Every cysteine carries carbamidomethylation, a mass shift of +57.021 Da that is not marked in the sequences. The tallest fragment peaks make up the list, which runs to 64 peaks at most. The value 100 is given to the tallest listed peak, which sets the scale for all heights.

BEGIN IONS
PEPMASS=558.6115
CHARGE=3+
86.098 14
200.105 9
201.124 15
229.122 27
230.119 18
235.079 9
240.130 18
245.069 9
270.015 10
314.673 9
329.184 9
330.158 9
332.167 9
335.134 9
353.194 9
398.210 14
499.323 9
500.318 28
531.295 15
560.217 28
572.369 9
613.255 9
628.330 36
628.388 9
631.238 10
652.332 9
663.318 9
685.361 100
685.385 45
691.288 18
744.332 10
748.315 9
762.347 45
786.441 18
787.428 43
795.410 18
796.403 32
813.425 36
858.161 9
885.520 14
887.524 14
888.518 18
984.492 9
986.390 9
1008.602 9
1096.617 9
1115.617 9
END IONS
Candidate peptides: {"DDLSM(+15.99)IAVQGPNAQAK": 0.90}
Elemental formula: C69H116N20O26S; Theoretical neutral mass: 1672.8090 Da; Intensity explained: 42%; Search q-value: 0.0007; Protein match: Aminomethyltransferase (gcvT, Q8XD32); Residues: 140-155; Neutral mass: 1672.813 Da
Ions assigned:
86.098,imm. L/I
201.124,y2-NH3
314.673,y6++
329.184,y3-NH3
332.167,int M(+15.99)IA
531.295,y5
628.330,y6
685.361,y7
691.288,b6
744.332,b7-H2O
762.347,b7
796.403,y8-NH3
813.425,y8
1096.617,y11

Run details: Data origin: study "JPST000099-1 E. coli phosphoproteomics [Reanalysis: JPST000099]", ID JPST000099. Organism(s): Escherichia coli. The sample: extract: phosphopeptide enrichment. Proteins were subjected to digestion with trypsin. Acquisition instrument: TripleTOF 5600.